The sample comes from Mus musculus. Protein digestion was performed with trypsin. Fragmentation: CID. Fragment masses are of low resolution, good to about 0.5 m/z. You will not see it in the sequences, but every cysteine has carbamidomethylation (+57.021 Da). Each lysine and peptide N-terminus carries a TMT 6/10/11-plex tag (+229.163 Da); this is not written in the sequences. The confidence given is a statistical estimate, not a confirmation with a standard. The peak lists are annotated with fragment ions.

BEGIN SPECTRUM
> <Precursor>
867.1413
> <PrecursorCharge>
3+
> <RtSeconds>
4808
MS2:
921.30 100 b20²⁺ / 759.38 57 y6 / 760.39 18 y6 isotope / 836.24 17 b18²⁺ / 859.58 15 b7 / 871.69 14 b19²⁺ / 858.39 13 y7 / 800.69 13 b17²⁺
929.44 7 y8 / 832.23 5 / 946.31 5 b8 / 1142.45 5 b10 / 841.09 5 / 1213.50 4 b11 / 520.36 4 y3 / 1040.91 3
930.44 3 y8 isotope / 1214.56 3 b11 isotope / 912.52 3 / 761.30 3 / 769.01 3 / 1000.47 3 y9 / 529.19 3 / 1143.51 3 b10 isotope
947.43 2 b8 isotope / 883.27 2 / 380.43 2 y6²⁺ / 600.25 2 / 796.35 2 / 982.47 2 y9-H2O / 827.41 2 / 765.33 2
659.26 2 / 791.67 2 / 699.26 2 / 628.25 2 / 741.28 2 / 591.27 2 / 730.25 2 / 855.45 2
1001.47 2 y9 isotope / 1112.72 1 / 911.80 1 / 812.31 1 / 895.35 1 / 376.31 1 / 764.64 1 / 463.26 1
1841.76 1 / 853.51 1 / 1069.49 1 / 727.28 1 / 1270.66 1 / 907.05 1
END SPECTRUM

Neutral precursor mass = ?
It comes to 2598.402 Da, via (m/z − 1.00728) × 3.

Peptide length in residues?
Length: 26 residues.

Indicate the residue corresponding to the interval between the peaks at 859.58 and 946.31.
The step is 86.73; serine (S) has residue mass 87.03 and matches it.

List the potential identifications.
1) LSASAAESPVAGGSGGAAAVPAAGSK, probability 99%